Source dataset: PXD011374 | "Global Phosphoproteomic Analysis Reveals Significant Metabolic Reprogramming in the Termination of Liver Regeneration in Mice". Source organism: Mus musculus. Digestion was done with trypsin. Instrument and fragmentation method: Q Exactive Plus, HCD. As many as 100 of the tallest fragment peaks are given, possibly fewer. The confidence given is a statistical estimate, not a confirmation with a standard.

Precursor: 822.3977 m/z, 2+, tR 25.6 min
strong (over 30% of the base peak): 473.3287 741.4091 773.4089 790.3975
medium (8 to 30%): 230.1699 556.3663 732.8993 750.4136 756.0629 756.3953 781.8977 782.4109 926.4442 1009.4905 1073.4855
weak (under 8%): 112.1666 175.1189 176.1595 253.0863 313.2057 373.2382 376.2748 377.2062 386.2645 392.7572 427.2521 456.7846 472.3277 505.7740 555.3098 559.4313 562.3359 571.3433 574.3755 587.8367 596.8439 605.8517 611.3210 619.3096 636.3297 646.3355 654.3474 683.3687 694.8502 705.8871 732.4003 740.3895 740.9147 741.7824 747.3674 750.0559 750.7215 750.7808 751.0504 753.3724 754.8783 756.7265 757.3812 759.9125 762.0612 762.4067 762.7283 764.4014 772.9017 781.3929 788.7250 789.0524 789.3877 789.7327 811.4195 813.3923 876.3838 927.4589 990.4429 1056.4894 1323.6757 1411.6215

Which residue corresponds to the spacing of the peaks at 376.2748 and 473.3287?
For a gap of 97.0539, the match is proline (P), with residue mass 97.0528.

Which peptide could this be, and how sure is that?
[TMT6plex]-M[Oxidation]NQQGADT[Phospho]PK[TMT6plex] (99%)

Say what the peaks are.
376.2748  y1+
473.3287  y2+
654.3474  y3+
377.2062  b1+
619.3096  b3+
747.3674  b4+
990.4429  b7+
556.3663  y3-H3PO4+
636.3297  y3-H2O+
427.2521  b2-CH4SO+
555.3098  b3-CH4SO+
683.3687  b4-CH4SO+
740.3895  b5-CH4SO+
1073.4855  b8-H3PO4+
773.4089  prec-H3PO4++
790.3975  prec-CH4SO++
813.3923  prec-H2O++
230.1699  intact tag

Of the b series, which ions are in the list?
b1, b3, b4 and b7.

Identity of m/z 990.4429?
The peak at m/z 990.4429 is b7+: the first 7 residues (MNQQGAD), charge 1+.

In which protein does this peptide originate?
SEC14-like protein 2 (Sec14l2, Q99J08), residues 394 to 403.